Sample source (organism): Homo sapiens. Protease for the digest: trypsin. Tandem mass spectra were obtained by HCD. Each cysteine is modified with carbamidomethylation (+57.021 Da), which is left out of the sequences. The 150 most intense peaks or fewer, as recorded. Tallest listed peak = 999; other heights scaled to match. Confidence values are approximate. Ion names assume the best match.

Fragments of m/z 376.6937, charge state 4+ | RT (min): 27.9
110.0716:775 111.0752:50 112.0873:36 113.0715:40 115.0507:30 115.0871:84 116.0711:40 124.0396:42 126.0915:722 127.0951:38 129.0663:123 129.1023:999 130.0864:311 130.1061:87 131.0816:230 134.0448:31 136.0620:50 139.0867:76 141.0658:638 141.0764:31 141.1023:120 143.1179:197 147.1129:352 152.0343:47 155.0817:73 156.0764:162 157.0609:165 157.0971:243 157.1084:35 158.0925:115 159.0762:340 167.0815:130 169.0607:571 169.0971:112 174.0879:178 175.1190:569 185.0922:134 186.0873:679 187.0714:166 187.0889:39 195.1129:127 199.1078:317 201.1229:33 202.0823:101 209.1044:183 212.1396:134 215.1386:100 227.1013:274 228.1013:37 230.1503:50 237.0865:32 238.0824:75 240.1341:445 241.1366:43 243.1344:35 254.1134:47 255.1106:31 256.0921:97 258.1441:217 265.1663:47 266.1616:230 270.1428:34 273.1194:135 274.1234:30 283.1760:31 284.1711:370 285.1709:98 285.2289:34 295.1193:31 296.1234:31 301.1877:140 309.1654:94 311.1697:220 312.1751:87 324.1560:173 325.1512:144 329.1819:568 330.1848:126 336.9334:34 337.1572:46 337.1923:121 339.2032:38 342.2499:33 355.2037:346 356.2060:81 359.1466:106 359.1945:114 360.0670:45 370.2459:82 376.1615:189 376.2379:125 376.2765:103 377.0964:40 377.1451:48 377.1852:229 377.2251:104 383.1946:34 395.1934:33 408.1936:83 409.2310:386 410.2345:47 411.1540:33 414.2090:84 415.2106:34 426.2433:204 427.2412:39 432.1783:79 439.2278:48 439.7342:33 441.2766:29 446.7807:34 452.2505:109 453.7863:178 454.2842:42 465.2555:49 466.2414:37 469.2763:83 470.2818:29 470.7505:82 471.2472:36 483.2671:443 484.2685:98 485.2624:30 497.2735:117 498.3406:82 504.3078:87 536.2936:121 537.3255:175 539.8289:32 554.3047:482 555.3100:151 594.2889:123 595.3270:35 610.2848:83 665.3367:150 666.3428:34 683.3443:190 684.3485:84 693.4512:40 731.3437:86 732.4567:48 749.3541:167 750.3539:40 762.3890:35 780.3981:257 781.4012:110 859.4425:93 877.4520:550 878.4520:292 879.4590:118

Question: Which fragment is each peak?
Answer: 147.11 y1 +K, 284.17 y2 +H, 355.20 y3 +A, 426.24 y4 +A, 483.27 y5 +G, 554.30 y6 +A, 683.34 y7 +E, 780.40 y8 +P, 877.45 y9 +P, 439.23 y9(2+), 186.09 b2 +AN, 273.12 b3 +S, 129.10 y1-H2O, 130.09 y1-NH3, 266.16 y2-H2O, 466.24 y5-NH3, 665.34 y7-H2O, 762.39 y8-H2O, 859.44 y9-H2O, 169.06 b2-NH3, 255.11 b3-H2O, 256.09 b3-NH3, 610.28 b6-NH3, 158.09 a2, 324.16 int. PPE, 395.19 int. PPEA, 452.25 int. PEKP, 110.07 imm(H), 111.08 imm(H) 13C, 130.11 y1-H2O 13C, 187.09 b2 13C, 274.12 b3 13C, 356.21 y3 13C, 484.27 y5 13C, 555.31 y6 13C, 666.34 y7-H2O 13C, 684.35 y7 13C, 781.40 y8 13C, 878.45 y9 13C, 879.46 y9 13C2

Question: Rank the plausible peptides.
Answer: ANSPEKPPEAGAAHK
Assignment confidence: confident, 99%

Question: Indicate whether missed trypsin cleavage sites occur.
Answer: Missed cleavages: none.

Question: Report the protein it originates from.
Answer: Leucine-rich repeat and WD repeat-containing protein 1 (LRWD1, Q9UFC0), residues 210 to 224.

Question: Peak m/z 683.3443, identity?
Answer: Peak m/z 683.3443 -> y7: the last 7 residues (EAGAAHK), charge 1+.